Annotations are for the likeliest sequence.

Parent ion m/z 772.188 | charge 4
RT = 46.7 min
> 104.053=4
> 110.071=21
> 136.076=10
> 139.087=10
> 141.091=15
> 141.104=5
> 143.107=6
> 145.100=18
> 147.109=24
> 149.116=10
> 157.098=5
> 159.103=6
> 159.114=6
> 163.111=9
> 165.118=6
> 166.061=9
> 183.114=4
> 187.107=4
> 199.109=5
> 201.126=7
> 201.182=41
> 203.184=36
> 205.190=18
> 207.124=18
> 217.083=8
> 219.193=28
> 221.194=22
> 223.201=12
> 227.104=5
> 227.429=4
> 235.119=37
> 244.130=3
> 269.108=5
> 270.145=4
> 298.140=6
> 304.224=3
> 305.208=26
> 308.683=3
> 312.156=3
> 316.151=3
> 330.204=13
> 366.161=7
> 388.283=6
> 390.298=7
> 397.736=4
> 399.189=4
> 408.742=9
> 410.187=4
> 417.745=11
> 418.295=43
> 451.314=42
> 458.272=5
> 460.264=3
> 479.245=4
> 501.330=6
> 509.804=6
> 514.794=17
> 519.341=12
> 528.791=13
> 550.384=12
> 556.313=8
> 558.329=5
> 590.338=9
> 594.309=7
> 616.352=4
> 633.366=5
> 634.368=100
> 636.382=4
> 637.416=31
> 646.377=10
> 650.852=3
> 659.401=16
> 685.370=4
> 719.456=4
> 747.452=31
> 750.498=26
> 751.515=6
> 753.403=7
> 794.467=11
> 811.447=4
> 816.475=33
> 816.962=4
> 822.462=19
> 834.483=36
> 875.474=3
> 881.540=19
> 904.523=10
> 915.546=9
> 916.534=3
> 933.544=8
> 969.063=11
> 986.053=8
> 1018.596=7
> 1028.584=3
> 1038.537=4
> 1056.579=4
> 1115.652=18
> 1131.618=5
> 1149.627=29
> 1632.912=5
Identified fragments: 451.314 = y1; 550.384 = y2; 637.416 = y3; 750.498 = y4; 881.540 = y5; 1018.596 = y6; 509.804 = y6^2; 1115.652 = y7; 558.329 = y7^2; 969.063 = y11^2; 646.377 = y11^3; 418.295 = b1; 519.341 = b2; 634.368 = b3; 747.452 = b4; 834.483 = b5; 933.544 = b6; 1149.627 = b8; 904.523 = b11^2; 986.053 = b12^2; 501.330 = b2-H2O; 616.352 = b3-H2O; 816.475 = b5-H2O; 915.546 = b6-H2O; 1131.618 = b8-H2O; 390.298 = a1; 719.456 = a4; 187.107 = internal SV; 199.109 = internal PE-CO; 207.124 = internal PH-CO; 217.083 = internal TD; 227.104 = internal PE; 235.119 = internal PH; 269.108 = internal HM; 298.140 = internal DIS-H2O; 316.151 = internal DIS; 366.161 = internal PHM; 479.245 = internal PHML; 659.401 = internal PEK[+304.2054]; 822.462 = internal PEK[+304.2054]Y; 1056.579 = internal PEK[+304.2054]YPH; 104.053 = Imm-M; 110.071 = Imm-H; 136.076 = Imm-Y
Assignment: [+304.2054]-LTDISVTDPEK[+304.2054]YPHMLSVK[+304.2054] (99%)
Molecular formula: C118[13C]21H229N32[15N]3O40S | Monoisotopic mass: 3084.7297 Da | Protein match: U6 snRNA-associated Sm-like protein LSm2 (LSM2, A0A8C2S2X5) | Taxon: Capra hircus | Neutral mass: 3084.723 Da | Order not fixed by the main ion series: T7-D8, P9-K11

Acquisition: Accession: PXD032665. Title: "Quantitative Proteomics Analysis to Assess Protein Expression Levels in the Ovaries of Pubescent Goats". Source organism: Capra hircus. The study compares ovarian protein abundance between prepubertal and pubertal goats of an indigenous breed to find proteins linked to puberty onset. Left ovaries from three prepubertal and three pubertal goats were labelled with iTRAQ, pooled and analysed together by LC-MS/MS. Experimental condition: strain: Anhui white goat; material: ovary; itraq mix: prepubertal and pubertal ovaries. The protease here was trypsin. Recorded on Q Exactive HF.